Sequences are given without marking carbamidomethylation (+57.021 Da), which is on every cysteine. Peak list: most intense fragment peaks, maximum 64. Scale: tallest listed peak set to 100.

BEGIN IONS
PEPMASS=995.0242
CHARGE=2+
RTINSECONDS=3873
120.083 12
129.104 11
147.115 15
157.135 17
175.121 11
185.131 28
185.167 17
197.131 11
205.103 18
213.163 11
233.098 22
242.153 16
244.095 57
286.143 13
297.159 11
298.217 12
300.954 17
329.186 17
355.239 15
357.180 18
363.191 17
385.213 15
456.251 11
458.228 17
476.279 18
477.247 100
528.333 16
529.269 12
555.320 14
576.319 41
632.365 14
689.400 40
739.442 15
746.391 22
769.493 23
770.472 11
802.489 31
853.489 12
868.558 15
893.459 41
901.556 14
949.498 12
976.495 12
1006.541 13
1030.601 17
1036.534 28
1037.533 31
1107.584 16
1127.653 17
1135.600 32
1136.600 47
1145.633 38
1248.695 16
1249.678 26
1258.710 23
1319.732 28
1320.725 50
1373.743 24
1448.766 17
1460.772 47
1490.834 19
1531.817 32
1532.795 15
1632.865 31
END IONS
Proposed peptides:
1. DAGLTASDIDEVILVGGSTR (0.99)
Modifications: none
Chemical formula: C83H141N23O33
Error: +13.9 ppm
Protein match: Chaperone protein DnaK (dnaK, A0AAW9JWT8)
Position in protein: 297-316
Species: Carnobacterium maltaromaticum
Observed mass: 1988.034 Da
Peak annotations: [(175.121, "y1"), (242.153, "internal AGL"), (244.095, "b3"), (329.186, "a4"), (357.180, "b4"), (458.228, "b5"), (477.247, "y5"), (529.269, "b6"), (576.319, "y6"), (689.400, "y7"), (802.489, "y8"), (901.556, "y9"), (1030.601, "y10"), (1145.633, "y11"), (1258.710, "y12"), (1373.743, "y13"), (1460.772, "y14"), (1531.817, "y15"), (1632.865, "y16")]
Probable second peptide in the scan: VLNGLGIAIVSTSEGVITDK, 2+, precursor 993.58. Ions: y1 147.115, b2 213.163, y3 363.191, y4 476.279, y6 632.365, y9 949.498, y10 1036.534, y11 1135.600

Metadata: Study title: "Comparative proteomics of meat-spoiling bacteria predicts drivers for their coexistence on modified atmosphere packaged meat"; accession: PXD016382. Experimental condition: material: bacterial cells; medium: meat simulation medium; time: exponential growth phase. The proteins were cleaved with trypsin. Instrument: Q Exactive HF-X, HCD.